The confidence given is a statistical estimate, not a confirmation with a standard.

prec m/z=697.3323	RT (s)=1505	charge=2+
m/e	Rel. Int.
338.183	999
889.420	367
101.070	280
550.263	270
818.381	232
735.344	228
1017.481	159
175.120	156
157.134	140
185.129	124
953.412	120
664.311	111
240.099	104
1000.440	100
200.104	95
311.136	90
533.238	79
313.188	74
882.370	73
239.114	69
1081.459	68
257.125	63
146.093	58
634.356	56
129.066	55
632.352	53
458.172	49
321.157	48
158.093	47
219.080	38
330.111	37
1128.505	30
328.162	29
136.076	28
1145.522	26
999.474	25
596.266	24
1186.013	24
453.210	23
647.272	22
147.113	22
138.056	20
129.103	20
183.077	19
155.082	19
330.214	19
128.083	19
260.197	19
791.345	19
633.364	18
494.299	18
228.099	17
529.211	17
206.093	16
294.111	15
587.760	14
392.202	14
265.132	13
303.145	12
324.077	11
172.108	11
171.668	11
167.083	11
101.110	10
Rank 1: LAQQAM[+15.9949]ANPDYR [very high, 99%]
Modified residues: oxidation on M6; Elemental formula: C58H92N18O20S; Calculated mass: 1392.6456 Da; Mass error: +3.2 ppm; Matched intensity: 74%; Bonds covered: 9 of 11; Neutral mass: 1392.650 Da; Residues the ladder does not order: L1-A2, A5-M6
Matched peaks: y2 338.183 | y8-CH4SO 889.420 | immonium Q 101.070 | y4 550.263 | y7-CH4SO 818.381 | y6 735.344 | y9-CH4SO 1017.481 | y1 175.120 | a2 157.134 | b2 185.129 | y8 953.412 | y5 664.311 | internal AQ 200.104 | y4-NH3 533.238 | b3 313.188 | internal QQ 257.125 | y2-NH3 321.157 | y1-NH3 158.093 | internal AM[+15.9949] 219.080 | internal AQQ 328.162 | immonium Y 136.076 | y10-H2O(2+) 596.266 | y3 453.210 | internal AQ-CO 172.108

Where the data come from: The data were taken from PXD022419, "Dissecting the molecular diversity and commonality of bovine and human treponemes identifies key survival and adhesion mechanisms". Experimental condition: organism: Treponema sp. T19; material: cell pellet. The protease used was trypsin. The instrument in this experiment was Q Exactive.